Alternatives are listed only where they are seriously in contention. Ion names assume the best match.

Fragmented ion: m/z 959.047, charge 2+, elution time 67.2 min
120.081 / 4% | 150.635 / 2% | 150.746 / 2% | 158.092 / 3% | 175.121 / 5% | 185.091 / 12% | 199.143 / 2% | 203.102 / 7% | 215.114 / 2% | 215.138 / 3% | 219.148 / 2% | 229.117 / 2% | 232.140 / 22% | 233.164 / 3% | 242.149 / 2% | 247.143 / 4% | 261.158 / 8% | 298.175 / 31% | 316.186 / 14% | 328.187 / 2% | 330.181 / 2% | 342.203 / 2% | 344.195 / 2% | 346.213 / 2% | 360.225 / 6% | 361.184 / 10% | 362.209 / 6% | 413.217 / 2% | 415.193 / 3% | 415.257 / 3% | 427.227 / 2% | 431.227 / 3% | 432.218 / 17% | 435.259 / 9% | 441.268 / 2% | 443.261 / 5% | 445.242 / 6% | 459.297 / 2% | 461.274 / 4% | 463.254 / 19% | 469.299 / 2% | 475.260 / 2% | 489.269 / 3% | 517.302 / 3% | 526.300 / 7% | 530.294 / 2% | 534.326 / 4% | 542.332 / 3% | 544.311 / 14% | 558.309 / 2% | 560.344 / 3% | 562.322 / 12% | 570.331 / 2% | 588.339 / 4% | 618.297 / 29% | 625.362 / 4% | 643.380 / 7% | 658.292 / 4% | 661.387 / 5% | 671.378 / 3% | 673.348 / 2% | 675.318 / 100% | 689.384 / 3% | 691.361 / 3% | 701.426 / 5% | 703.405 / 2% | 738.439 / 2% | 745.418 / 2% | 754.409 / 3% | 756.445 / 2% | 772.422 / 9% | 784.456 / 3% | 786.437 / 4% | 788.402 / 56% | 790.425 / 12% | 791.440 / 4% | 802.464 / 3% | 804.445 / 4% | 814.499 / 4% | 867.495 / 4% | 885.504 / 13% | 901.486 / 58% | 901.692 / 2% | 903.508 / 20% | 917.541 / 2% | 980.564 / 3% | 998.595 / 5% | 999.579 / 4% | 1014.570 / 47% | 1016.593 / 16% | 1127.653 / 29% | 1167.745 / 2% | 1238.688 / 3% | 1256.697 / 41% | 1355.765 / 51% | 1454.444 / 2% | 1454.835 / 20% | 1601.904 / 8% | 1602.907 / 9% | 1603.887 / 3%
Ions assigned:
- y1, 175.121
- y2, 232.140
- y3, 361.184
- y4, 432.218
- y5, 618.297
- y6, 675.318
- y7, 788.402
- y8, 901.486
- y9, 1014.570
- y10, 1127.653
- y11, 1256.697
- y12, 1355.765
- y13, 1454.835
- y14, 1601.904
- b2, 203.102
- b3, 316.186
- b4, 463.254
- b5, 562.322
- b6, 661.387
- b7, 790.425
- b8, 903.508
- b9, 1016.593
- y1-NH3, 158.092
- y2-NH3, 215.114
- y4-NH3, 415.193
- y6-NH3, 658.292
- y11-H2O, 1238.688
- b2-H2O, 185.091
- b3-H2O, 298.175
- b4-H2O, 445.242
- b5-H2O, 544.311
- b6-H2O, 643.380
- b7-H2O, 772.422
- b8-H2O, 885.504
- b9-H2O, 998.595
- a4, 435.259
- a5, 534.326
- internal VV, 199.143
- internal TL, 215.138
- internal FV-CO, 219.148
- internal VE, 229.117
- internal LF-CO, 233.164
- internal FV, 247.143
- internal LF, 261.158
- internal VVE, 328.187
- internal VEL, 342.203
- internal TLF-H2O, 344.195
- internal FVV, 346.213
- internal LFV, 360.225
- internal TLF, 362.209
- internal VVEL, 441.268
- internal LFVV, 459.297
- internal TLFV, 461.274
- internal ELIL, 469.299
- imm F, 120.081
- y14 iso1, 1602.907
Likeliest peptide: TTLFVVELILIGWAEGR
ID confidence: high
Mods: none; Calculated monoisotopic mass: 1916.0771 Da; Bond coverage: 15 of 16; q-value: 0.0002; Observed mass: 1916.079 Da; Order not fixed by the main ion series: none

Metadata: Derived from Arabidopsis thaliana. Experimental condition: strain: Col-0; genotype: wild type; material: thylakoid stroma lamellae fraction. Proteins were proteolysed with trypsin. The measurements used Q Exactive as the mass spectrometer and HCD for fragmentation.